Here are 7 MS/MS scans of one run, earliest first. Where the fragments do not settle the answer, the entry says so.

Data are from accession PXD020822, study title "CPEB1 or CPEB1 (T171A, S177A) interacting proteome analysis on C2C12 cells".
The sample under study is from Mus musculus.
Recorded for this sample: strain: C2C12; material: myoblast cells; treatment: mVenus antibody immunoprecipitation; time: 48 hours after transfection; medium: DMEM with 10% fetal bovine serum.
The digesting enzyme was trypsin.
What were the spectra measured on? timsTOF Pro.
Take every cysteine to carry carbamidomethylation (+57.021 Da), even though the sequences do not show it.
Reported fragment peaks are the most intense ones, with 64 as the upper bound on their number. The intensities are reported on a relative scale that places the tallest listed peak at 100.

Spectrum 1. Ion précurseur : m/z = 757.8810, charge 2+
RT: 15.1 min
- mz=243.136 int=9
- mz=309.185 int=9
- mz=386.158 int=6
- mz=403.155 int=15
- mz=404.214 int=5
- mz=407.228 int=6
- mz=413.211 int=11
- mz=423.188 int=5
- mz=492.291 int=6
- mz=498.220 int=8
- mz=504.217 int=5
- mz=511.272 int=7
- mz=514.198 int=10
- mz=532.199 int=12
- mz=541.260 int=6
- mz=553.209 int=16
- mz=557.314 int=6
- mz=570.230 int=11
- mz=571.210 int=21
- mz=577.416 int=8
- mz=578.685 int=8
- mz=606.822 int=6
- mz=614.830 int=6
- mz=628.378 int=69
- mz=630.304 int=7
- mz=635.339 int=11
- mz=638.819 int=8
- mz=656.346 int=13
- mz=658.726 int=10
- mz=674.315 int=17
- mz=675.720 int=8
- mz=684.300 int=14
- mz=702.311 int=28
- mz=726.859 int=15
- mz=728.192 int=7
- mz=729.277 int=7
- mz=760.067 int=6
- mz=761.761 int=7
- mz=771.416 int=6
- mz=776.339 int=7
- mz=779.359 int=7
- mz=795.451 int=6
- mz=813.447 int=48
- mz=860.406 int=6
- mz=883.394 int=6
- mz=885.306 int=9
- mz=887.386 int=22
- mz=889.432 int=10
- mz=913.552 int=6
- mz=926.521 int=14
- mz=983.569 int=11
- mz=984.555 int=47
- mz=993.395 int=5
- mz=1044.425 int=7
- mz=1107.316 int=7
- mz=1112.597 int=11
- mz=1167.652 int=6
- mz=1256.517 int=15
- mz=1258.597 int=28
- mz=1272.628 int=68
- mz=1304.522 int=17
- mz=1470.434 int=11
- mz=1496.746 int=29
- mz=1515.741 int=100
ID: DTWQ(deam)GLYKDFLK
Probability correct: 40%
Not ruled out: anything else (60%)
Marked peaks:
- mz=243.136 int=9 unassigned
- mz=309.185 int=9 unassigned
- mz=386.158 int=6 unassigned
- mz=403.155 int=15 b3
- mz=404.214 int=5 unassigned
- mz=407.228 int=6 y6^2
- mz=413.211 int=11 unassigned
- mz=423.188 int=5 unassigned
- mz=492.291 int=6 y8^2
- mz=498.220 int=8 unassigned
- mz=504.217 int=5 unassigned
- mz=511.272 int=7 unassigned
- mz=514.198 int=10 b4-18
- mz=532.199 int=12 b4
- mz=541.260 int=6 unassigned
- mz=553.209 int=16 unassigned
- mz=557.314 int=6 unassigned
- mz=570.230 int=11 unassigned
- mz=571.210 int=21 b5-18
- mz=577.416 int=8 unassigned
- mz=578.685 int=8 unassigned
- mz=606.822 int=6 unassigned
- mz=614.830 int=6 unassigned
- mz=628.378 int=69 unassigned
- mz=630.304 int=7 unassigned
- mz=635.339 int=11 unassigned
- mz=638.819 int=8 unassigned
- mz=656.346 int=13 unassigned
- mz=658.726 int=10 unassigned
- mz=674.315 int=17 a6
- mz=675.720 int=8 unassigned
- mz=684.300 int=14 b6-18
- mz=702.311 int=28 b6
- mz=726.859 int=15 unassigned
- mz=728.192 int=7 unassigned
- mz=729.277 int=7 unassigned
- mz=760.067 int=6 unassigned
- mz=761.761 int=7 unassigned
- mz=771.416 int=6 unassigned
- mz=776.339 int=7 unassigned
- mz=779.359 int=7 unassigned
- mz=795.451 int=6 y6-18
- mz=813.447 int=48 y6
- mz=860.406 int=6 unassigned
- mz=883.394 int=6 unassigned
- mz=885.306 int=9 unassigned
- mz=887.386 int=22 unassigned
- mz=889.432 int=10 unassigned
- mz=913.552 int=6 unassigned
- mz=926.521 int=14 y7
- mz=983.569 int=11 y8
- mz=984.555 int=47 unassigned
- mz=993.395 int=5 unassigned
- mz=1044.425 int=7 unassigned
- mz=1107.316 int=7 unassigned
- mz=1112.597 int=11 y9
- mz=1167.652 int=6 unassigned
- mz=1256.517 int=15 unassigned
- mz=1258.597 int=28 unassigned
- mz=1272.628 int=68 unassigned
- mz=1304.522 int=17 unassigned
- mz=1470.434 int=11 unassigned
- mz=1496.746 int=29 unassigned
- mz=1515.741 int=100 unassigned

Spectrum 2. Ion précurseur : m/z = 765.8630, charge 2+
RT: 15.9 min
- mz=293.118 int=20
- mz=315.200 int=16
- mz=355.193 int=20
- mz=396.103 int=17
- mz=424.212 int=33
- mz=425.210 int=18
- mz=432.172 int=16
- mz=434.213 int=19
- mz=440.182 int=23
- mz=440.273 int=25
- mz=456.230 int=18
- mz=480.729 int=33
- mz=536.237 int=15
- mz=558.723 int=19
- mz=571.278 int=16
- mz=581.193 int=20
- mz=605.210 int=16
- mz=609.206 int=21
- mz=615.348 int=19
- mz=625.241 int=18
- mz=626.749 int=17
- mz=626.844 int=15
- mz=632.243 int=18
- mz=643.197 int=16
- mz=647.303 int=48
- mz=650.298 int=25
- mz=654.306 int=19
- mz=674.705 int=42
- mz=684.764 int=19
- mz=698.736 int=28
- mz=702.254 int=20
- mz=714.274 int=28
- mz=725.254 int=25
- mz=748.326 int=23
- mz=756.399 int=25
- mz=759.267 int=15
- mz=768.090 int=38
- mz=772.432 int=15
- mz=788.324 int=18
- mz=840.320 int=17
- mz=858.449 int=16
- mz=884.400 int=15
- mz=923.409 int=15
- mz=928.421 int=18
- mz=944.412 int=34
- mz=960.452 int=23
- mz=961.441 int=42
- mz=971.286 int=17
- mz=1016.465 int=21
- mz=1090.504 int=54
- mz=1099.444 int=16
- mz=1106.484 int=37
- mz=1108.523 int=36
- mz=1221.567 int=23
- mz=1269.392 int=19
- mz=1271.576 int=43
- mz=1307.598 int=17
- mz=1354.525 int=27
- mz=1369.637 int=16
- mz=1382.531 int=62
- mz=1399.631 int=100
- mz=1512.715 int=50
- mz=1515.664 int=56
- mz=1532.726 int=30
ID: no reliable match

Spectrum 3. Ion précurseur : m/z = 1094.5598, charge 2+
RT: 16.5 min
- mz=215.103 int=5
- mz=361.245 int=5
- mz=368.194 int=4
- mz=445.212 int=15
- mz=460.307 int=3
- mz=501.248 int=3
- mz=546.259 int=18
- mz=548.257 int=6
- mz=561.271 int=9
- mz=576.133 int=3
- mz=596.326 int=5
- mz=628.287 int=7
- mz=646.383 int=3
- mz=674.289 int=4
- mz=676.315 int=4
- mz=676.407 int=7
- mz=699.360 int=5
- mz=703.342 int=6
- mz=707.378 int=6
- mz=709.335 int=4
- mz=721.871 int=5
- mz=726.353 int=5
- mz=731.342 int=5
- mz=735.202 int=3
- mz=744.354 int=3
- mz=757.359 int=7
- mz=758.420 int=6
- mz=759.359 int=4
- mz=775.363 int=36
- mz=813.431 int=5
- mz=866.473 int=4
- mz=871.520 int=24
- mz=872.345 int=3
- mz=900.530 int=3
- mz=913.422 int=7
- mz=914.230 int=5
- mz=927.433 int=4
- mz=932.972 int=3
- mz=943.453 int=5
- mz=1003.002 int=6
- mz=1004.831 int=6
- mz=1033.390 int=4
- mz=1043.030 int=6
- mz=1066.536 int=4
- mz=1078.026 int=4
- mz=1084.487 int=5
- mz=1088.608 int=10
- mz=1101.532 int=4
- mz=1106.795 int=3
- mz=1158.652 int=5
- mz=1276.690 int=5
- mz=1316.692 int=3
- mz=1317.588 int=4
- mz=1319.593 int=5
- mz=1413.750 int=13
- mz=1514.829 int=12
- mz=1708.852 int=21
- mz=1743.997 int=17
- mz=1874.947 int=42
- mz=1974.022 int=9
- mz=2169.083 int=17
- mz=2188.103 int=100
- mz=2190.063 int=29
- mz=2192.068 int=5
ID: DVVMTQTPASASEPVGGTVTIK
Probability correct: 75%
Not ruled out: anything else (25%)
Marked peaks:
- mz=215.103 int=5 b2
- mz=361.245 int=5 y3
- mz=368.194 int=4 unassigned
- mz=445.212 int=15 b4
- mz=460.307 int=3 y4
- mz=501.248 int=3 unassigned
- mz=546.259 int=18 b5
- mz=548.257 int=6 unassigned
- mz=561.271 int=9 unassigned
- mz=576.133 int=3 unassigned
- mz=596.326 int=5 unassigned
- mz=628.287 int=7 unassigned
- mz=646.383 int=3 unassigned
- mz=674.289 int=4 unassigned
- mz=676.315 int=4 unassigned
- mz=676.407 int=7 unassigned
- mz=699.360 int=5 unassigned
- mz=703.342 int=6 unassigned
- mz=707.378 int=6 y15^2
- mz=709.335 int=4 unassigned
- mz=721.871 int=5 unassigned
- mz=726.353 int=5 unassigned
- mz=731.342 int=5 unassigned
- mz=735.202 int=3 unassigned
- mz=744.354 int=3 unassigned
- mz=757.359 int=7 b7-18
- mz=758.420 int=6 unassigned
- mz=759.359 int=4 unassigned
- mz=775.363 int=36 b7
- mz=813.431 int=5 y17-17^2
- mz=866.473 int=4 unassigned
- mz=871.520 int=24 y9
- mz=872.345 int=3 unassigned
- mz=900.530 int=3 unassigned
- mz=913.422 int=7 unassigned
- mz=914.230 int=5 unassigned
- mz=927.433 int=4 unassigned
- mz=932.972 int=3 unassigned
- mz=943.453 int=5 b9
- mz=1003.002 int=6 unassigned
- mz=1004.831 int=6 unassigned
- mz=1033.390 int=4 unassigned
- mz=1043.030 int=6 unassigned
- mz=1066.536 int=4 unassigned
- mz=1078.026 int=4 unassigned
- mz=1084.487 int=5 b11-17
- mz=1088.608 int=10 unassigned
- mz=1101.532 int=4 b11
- mz=1106.795 int=3 unassigned
- mz=1158.652 int=5 y12
- mz=1276.690 int=5 unassigned
- mz=1316.692 int=3 y14
- mz=1317.588 int=4 b13
- mz=1319.593 int=5 unassigned
- mz=1413.750 int=13 y15
- mz=1514.829 int=12 y16
- mz=1708.852 int=21 unassigned
- mz=1743.997 int=17 unassigned
- mz=1874.947 int=42 y19
- mz=1974.022 int=9 y20
- mz=2169.083 int=17 unassigned
- mz=2188.103 int=100 precursor
- mz=2190.063 int=29 unassigned
- mz=2192.068 int=5 unassigned

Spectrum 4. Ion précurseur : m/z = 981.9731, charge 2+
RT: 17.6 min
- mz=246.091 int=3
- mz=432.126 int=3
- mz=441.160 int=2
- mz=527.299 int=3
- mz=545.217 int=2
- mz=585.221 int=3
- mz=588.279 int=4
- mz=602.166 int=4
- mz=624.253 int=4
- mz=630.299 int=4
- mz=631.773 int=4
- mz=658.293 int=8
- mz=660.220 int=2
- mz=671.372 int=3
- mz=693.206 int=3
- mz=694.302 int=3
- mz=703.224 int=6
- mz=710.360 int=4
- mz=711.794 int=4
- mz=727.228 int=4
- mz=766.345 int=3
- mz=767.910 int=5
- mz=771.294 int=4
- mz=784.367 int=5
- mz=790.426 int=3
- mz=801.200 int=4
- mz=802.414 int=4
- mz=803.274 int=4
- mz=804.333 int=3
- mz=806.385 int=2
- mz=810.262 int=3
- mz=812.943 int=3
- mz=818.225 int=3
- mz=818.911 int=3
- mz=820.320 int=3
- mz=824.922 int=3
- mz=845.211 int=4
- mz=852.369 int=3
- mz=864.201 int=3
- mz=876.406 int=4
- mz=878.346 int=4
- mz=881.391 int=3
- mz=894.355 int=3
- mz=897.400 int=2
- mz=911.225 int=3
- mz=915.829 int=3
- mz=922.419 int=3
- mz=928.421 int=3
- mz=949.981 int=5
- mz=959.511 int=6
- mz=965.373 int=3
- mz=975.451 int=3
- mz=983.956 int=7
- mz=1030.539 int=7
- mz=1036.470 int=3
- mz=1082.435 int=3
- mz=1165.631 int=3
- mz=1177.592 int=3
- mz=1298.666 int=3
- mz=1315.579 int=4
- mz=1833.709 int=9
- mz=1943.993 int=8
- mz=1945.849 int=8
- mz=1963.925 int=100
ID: no peptide assigned

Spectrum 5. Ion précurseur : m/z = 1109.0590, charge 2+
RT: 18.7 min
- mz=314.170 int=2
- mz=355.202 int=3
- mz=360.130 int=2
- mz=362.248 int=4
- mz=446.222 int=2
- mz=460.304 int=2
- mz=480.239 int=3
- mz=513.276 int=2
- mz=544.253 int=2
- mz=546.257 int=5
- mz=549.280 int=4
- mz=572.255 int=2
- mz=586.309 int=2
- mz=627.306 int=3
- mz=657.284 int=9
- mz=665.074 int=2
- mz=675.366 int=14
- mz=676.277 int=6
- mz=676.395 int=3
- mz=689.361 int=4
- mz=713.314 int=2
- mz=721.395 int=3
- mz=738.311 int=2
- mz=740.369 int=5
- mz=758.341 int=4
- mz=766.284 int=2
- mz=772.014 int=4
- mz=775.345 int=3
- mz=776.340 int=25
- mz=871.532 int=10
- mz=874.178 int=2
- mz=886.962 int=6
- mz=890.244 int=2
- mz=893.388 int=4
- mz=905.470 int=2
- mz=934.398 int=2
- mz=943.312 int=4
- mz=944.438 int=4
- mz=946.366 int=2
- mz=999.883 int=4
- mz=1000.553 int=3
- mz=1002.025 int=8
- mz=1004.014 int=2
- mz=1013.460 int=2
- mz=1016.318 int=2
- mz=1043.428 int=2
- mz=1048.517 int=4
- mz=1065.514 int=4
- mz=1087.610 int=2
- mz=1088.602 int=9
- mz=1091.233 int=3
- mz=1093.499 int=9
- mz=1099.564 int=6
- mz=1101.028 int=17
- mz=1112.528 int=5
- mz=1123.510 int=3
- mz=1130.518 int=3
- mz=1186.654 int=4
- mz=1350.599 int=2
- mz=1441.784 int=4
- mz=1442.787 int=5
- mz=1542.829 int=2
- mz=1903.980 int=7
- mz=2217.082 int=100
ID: DVVMTQ(deam)TPASVSEPVGGTVTIK
Probability correct: 99%
Mods: deamidation on Q6; Elemental formula: C95H161N23O35S; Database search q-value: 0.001
Marked peaks:
- mz=314.170 int=2 b3
- mz=355.202 int=3 unassigned
- mz=360.130 int=2 unassigned
- mz=362.248 int=4 unassigned
- mz=446.222 int=2 unassigned
- mz=460.304 int=2 y4
- mz=480.239 int=3 unassigned
- mz=513.276 int=2 unassigned
- mz=544.253 int=2 unassigned
- mz=546.257 int=5 b5
- mz=549.280 int=4 unassigned
- mz=572.255 int=2 unassigned
- mz=586.309 int=2 unassigned
- mz=627.306 int=3 unassigned
- mz=657.284 int=9 b6-18
- mz=665.074 int=2 unassigned
- mz=675.366 int=14 unassigned
- mz=676.277 int=6 unassigned
- mz=676.395 int=3 unassigned
- mz=689.361 int=4 unassigned
- mz=713.314 int=2 unassigned
- mz=721.395 int=3 y15^2
- mz=738.311 int=2 unassigned
- mz=740.369 int=5 unassigned
- mz=758.341 int=4 b7-18
- mz=766.284 int=2 unassigned
- mz=772.014 int=4 unassigned
- mz=775.345 int=3 unassigned
- mz=776.340 int=25 b7
- mz=871.532 int=10 y9
- mz=874.178 int=2 unassigned
- mz=886.962 int=6 y18^2
- mz=890.244 int=2 unassigned
- mz=893.388 int=4 unassigned
- mz=905.470 int=2 unassigned
- mz=934.398 int=2 unassigned
- mz=943.312 int=4 unassigned
- mz=944.438 int=4 b9
- mz=946.366 int=2 unassigned
- mz=999.883 int=4 unassigned
- mz=1000.553 int=3 y10
- mz=1002.025 int=8 y20^2
- mz=1004.014 int=2 unassigned
- mz=1013.460 int=2 b10-18
- mz=1016.318 int=2 unassigned
- mz=1043.428 int=2 unassigned
- mz=1048.517 int=4 unassigned
- mz=1065.514 int=4 unassigned
- mz=1087.610 int=2 y11
- mz=1088.602 int=9 unassigned
- mz=1091.233 int=3 unassigned
- mz=1093.499 int=9 unassigned
- mz=1099.564 int=6 unassigned
- mz=1101.028 int=17 unassigned
- mz=1112.528 int=5 b11-18
- mz=1123.510 int=3 unassigned
- mz=1130.518 int=3 b11
- mz=1186.654 int=4 y12
- mz=1350.599 int=2 unassigned
- mz=1441.784 int=4 y15
- mz=1442.787 int=5 y15 isotope
- mz=1542.829 int=2 y16
- mz=1903.980 int=7 y19
- mz=2217.082 int=100 unassigned

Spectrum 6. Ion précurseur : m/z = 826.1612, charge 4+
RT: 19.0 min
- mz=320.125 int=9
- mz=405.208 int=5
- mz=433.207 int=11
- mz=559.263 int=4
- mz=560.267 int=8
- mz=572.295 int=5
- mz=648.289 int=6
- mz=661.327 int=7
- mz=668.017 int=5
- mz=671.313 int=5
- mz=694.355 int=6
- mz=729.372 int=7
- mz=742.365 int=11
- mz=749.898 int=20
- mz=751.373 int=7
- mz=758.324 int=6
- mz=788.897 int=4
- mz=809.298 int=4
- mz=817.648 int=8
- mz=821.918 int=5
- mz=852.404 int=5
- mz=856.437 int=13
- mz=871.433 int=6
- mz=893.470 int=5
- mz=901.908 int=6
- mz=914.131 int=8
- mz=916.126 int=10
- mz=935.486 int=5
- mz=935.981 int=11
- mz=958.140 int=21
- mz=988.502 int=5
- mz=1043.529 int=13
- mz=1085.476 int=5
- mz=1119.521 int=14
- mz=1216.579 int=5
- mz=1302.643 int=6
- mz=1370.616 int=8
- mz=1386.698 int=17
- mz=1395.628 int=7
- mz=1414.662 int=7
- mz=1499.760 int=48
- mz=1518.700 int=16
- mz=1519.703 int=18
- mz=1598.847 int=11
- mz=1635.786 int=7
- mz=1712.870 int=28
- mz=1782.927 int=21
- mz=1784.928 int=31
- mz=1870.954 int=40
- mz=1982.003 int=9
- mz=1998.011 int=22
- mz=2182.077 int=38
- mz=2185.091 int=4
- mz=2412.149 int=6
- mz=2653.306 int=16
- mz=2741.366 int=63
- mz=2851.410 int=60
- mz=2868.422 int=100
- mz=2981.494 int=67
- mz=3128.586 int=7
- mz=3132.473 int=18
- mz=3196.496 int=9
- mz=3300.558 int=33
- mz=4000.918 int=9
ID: N(deam)GFIQSLKDDPSQSANVLGEAQKLN(deam)DSQAPK
Probability correct: 30%
Not ruled out: N(deam)GFIQSLKDDPSQSANVLGEAQ(deam)KLNDSQAPK (30%); N(deam)GFIQSLKDDPSQSANVLGEAQKLNDSQ(deam)APK (25%); anything else (15%)
Positional isomers that this scan does not fully resolve.
Marked peaks, assuming the first:
- mz=320.125 int=9 b3
- mz=405.208 int=5 unassigned
- mz=433.207 int=11 b4
- mz=559.263 int=4 unassigned
- mz=560.267 int=8 b10^2
- mz=572.295 int=5 unassigned
- mz=648.289 int=6 b6
- mz=661.327 int=7 unassigned
- mz=668.017 int=5 unassigned
- mz=671.313 int=5 unassigned
- mz=694.355 int=6 unassigned
- mz=729.372 int=7 unassigned
- mz=742.365 int=11 unassigned
- mz=749.898 int=20 unassigned
- mz=751.373 int=7 unassigned
- mz=758.324 int=6 unassigned
- mz=788.897 int=4 unassigned
- mz=809.298 int=4 unassigned
- mz=817.648 int=8 unassigned
- mz=821.918 int=5 precursor-17^4
- mz=852.404 int=5 b16^2
- mz=856.437 int=13 unassigned
- mz=871.433 int=6 unassigned
- mz=893.470 int=5 unassigned
- mz=901.908 int=6 unassigned
- mz=914.131 int=8 unassigned
- mz=916.126 int=10 unassigned
- mz=935.486 int=5 unassigned
- mz=935.981 int=11 y18^2
- mz=958.140 int=21 unassigned
- mz=988.502 int=5 unassigned
- mz=1043.529 int=13 y20^2
- mz=1085.476 int=5 unassigned
- mz=1119.521 int=14 b10
- mz=1216.579 int=5 b11
- mz=1302.643 int=6 unassigned
- mz=1370.616 int=8 unassigned
- mz=1386.698 int=17 y13
- mz=1395.628 int=7 unassigned
- mz=1414.662 int=7 b13-17
- mz=1499.760 int=48 y14
- mz=1518.700 int=16 b14
- mz=1519.703 int=18 b14 isotope
- mz=1598.847 int=11 y15
- mz=1635.786 int=7 unassigned
- mz=1712.870 int=28 y16
- mz=1782.927 int=21 unassigned
- mz=1784.928 int=31 unassigned
- mz=1870.954 int=40 y18
- mz=1982.003 int=9 y19-17
- mz=1998.011 int=22 unassigned
- mz=2182.077 int=38 unassigned
- mz=2185.091 int=4 unassigned
- mz=2412.149 int=6 b23-17
- mz=2653.306 int=16 unassigned
- mz=2741.366 int=63 y26
- mz=2851.410 int=60 y27-18
- mz=2868.422 int=100 unassigned
- mz=2981.494 int=67 unassigned
- mz=3128.586 int=7 unassigned
- mz=3132.473 int=18 unassigned
- mz=3196.496 int=9 unassigned
- mz=3300.558 int=33 unassigned
- mz=4000.918 int=9 unassigned

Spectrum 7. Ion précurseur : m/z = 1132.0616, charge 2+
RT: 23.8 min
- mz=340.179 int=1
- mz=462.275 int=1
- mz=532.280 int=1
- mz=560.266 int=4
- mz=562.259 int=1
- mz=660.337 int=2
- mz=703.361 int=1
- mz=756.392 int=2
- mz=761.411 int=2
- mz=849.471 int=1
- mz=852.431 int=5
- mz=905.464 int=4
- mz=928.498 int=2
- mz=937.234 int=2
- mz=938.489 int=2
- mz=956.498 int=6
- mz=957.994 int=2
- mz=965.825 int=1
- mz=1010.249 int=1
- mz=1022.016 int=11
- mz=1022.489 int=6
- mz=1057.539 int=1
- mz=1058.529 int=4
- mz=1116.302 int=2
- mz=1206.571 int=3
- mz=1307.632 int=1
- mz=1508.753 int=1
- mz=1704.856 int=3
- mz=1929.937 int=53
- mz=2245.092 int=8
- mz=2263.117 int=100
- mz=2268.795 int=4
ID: GYLPEPVTVTWN(deam)SGTLTN(deam)GVR
Probability correct: 85%
Not ruled out: anything else (15%)
Mods: deamidation on N12 and deamidation on N18; Elemental formula: C101H155N25O34
Marked peaks:
- mz=340.179 int=1 unassigned
- mz=462.275 int=1 unassigned
- mz=532.280 int=1 unassigned
- mz=560.266 int=4 b5
- mz=562.259 int=1 unassigned
- mz=660.337 int=2 unassigned
- mz=703.361 int=1 unassigned
- mz=756.392 int=2 b7
- mz=761.411 int=2 y7
- mz=849.471 int=1 unassigned
- mz=852.431 int=5 y16^2
- mz=905.464 int=4 y9
- mz=928.498 int=2 unassigned
- mz=937.234 int=2 unassigned
- mz=938.489 int=2 b9-18
- mz=956.498 int=6 b9
- mz=957.994 int=2 unassigned
- mz=965.825 int=1 unassigned
- mz=1010.249 int=1 unassigned
- mz=1022.016 int=11 y19^2
- mz=1022.489 int=6 unassigned
- mz=1057.539 int=1 b10
- mz=1058.529 int=4 unassigned
- mz=1116.302 int=2 unassigned
- mz=1206.571 int=3 y11
- mz=1307.632 int=1 y12
- mz=1508.753 int=1 unassigned
- mz=1704.856 int=3 unassigned
- mz=1929.937 int=53 y18
- mz=2245.092 int=8 unassigned
- mz=2263.117 int=100 precursor
- mz=2268.795 int=4 unassigned